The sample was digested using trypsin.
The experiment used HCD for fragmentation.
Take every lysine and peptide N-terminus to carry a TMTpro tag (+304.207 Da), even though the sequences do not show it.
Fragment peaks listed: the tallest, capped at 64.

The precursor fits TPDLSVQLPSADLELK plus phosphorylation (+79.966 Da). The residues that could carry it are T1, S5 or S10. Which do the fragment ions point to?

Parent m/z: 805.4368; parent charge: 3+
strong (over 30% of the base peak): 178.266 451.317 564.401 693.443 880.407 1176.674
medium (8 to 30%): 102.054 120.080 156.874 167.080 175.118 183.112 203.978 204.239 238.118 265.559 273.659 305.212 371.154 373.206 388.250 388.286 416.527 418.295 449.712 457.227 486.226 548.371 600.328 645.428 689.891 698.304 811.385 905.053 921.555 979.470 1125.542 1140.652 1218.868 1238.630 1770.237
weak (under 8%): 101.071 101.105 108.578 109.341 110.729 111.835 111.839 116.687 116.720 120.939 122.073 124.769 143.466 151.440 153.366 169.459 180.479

Position of the modification: T1. Written out: T[+79.9663]PDLSVQLPSADLELK. b1 at 486.226, b3 at 698.304 and b4 at 811.385: consistent with T1, not with S5. Compatible with b4 at 811.385, b7 at 1125.542 and y8 at 1176.674: T1. Not compatible: S10.

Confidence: confident
Ions assigned: imm. Q 101.071 | imm. E 102.054 | cleaved tag 305.212 | internal PSAD 371.154 | y1 451.317 | b1 486.226 | y2 564.401 | b3-98 600.328 | y3 693.443 | b3 698.304 | b4 811.385 | b5-18 880.407 | y5 921.555 | b6-18 979.470 | b7 1125.542 | b8-98 1140.652 | y8 1176.674 | b8 1238.630